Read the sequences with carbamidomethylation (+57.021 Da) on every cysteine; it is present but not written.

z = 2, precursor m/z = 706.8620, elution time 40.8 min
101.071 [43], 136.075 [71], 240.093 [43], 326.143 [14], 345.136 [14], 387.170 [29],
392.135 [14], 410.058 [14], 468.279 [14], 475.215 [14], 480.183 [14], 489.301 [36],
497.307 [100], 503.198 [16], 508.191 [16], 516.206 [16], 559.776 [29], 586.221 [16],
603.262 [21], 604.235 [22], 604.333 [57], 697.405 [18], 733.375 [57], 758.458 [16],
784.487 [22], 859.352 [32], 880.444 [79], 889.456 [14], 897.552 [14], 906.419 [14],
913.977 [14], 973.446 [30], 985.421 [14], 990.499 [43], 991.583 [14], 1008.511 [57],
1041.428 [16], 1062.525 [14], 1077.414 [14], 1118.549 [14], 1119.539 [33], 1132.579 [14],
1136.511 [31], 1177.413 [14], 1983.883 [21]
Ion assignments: y4 489.301 | y5 +D 604.333 | y6 +E 733.375 | y7 +F 880.444 | y8 +Q 1008.511 | y8-H2O 990.499 | y9-H2O 1118.549 | y9-NH3 1119.539 | y9-H2O^2+ 559.776 | Q immonium 101.071 | Y immonium 136.075
Ranking:
  YIQQFEDTQLK (99%)
Chemical formula: C64H97N15O21 | Theoretical neutral mass: 1411.6983 Da | Error: +7.9 ppm | Matched intensity: 42% | Cleavages seen: 5 of 10 | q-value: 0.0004 | From protein: Large ribosomal subunit protein bL19 (rplS, A0A1V3BI43) | Location: 5-15

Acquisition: Sample conditions: organism: Helicobacter pylori. Digest: trypsin.